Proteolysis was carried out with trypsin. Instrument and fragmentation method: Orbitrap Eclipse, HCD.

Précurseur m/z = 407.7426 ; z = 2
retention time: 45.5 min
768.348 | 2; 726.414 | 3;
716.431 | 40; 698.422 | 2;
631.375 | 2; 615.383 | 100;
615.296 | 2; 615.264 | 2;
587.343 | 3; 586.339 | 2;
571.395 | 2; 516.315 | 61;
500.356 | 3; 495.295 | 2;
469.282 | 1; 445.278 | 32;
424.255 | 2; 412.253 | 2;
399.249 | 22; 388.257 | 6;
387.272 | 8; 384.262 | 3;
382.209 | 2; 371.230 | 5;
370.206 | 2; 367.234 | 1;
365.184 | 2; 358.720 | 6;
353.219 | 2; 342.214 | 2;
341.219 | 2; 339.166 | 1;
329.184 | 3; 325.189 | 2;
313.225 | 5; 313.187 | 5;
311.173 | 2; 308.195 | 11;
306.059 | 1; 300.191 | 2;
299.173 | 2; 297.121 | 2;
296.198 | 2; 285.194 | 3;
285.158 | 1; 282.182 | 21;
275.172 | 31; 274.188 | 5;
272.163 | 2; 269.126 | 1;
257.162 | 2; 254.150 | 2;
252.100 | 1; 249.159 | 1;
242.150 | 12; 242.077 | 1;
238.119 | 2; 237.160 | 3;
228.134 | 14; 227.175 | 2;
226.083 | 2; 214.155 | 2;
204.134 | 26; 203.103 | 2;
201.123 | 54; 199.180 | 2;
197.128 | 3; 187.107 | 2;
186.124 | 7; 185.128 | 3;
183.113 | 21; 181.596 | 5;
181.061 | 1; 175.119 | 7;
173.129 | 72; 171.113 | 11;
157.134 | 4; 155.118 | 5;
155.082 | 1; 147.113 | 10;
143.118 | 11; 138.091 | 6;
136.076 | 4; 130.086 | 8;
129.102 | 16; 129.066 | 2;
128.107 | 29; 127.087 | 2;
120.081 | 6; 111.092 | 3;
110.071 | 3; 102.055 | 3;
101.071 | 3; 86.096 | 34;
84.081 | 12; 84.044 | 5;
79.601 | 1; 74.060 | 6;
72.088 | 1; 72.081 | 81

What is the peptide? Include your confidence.
NLALQQK
Match probability: 85%
Next best: something unlisted - 15%

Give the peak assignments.
m/z 516.32: y(4)
m/z 86.10: Imm-L/I
m/z 275.17: y(2)
m/z 129.10: y(1)-18
m/z 228.13: b(2)
m/z 84.08: Imm-K-17
m/z 147.11: y(1)
m/z 130.09: y(1)-17
m/z 84.04: Imm-Q-17
m/z 101.07: Imm-Q
m/z 384.26: a(4)
m/z 299.17: b(3)
m/z 412.25: b(4)
m/z 257.16: y(2)-18

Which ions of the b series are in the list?
b2, b3 and b4.